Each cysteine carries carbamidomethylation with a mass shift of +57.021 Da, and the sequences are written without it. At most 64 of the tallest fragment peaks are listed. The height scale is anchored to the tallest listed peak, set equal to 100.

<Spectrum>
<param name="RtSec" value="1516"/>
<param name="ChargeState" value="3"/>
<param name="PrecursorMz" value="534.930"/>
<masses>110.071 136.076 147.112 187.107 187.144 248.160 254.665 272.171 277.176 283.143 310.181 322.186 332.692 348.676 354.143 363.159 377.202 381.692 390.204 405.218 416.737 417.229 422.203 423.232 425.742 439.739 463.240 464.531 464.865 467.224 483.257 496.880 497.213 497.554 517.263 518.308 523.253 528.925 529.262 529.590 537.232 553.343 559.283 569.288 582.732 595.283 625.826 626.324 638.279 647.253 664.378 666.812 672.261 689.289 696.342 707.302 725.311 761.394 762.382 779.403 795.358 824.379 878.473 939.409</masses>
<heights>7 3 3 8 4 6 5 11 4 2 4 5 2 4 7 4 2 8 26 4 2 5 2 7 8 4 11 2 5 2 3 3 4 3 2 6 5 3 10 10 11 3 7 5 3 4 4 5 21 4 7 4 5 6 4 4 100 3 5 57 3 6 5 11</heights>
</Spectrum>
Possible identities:
- AIHTLQDVSTCETK: 99%
Formula: C66H111N19O25S | Monoisotopic mass: 1601.7719 Da | Intensity explained: 64% | Residues whose order the peaks leave open: A1-H3, L5-Q6
Peak labels:
725.311 y6
779.403 b7
390.204 b7²⁺
638.279 y5
537.232 y4
939.409 y8
381.692 b7-NH3²⁺
187.107 int VS
664.378 b6
423.232 b4
110.071 imm. H
518.308 b5-H2O
824.379 y7
248.160 y2
322.186 b3
762.382 b7-NH3
878.473 b8
439.739 b8²⁺
363.159 y6²⁺
707.302 y6-H2O
483.257 b9²⁺
147.112 y1
761.394 b7-H2O
528.925 parent-H2O³⁺
332.692 b6²⁺
377.202 y3

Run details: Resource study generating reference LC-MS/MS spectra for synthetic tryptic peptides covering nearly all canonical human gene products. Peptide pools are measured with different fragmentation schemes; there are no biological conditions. Conditions of this sample: run type: standard. MS/MS fragmentation: HCD. These are synthetic peptides, not a digest.